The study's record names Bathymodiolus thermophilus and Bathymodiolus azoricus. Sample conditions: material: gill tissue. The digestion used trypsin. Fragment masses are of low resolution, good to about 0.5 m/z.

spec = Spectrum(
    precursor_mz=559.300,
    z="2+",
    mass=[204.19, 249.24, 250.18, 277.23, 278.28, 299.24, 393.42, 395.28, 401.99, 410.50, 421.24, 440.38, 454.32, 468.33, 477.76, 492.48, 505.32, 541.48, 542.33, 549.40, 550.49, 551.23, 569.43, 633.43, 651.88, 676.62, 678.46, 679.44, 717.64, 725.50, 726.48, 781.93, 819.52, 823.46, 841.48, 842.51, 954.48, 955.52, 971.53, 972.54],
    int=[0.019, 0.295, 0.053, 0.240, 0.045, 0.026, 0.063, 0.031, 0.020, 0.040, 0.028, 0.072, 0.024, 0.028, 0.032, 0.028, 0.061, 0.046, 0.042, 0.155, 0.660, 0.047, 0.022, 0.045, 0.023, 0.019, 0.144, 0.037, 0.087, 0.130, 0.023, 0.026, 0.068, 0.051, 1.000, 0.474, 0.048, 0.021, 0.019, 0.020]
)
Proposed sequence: YLYEGVFVK, probability 0.99
Molecular formula: C56H80N10O14
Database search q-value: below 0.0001
Peak assignments:
| m/z | ion |
|---|---|
| 249.24 | a2+ |
| 277.23 | b2+ |
| 393.42 | y3+ |
| 440.38 | b3+ |
| 492.48 | y4+ |
| 549.40 | y5+ |
| 550.49 | p-H2O++ |
| 551.23 | b4-H2O+ |
| 569.43 | b4+ |
| 678.46 | y6+ |
| 679.44 | y6+ M+1 |
| 725.50 | b6+ |
| 726.48 | b6+ M+1 |
| 823.46 | y7-H2O+ |
| 841.48 | y7+ |
| 842.51 | y7+ M+1 |
| 971.53 | b8+ |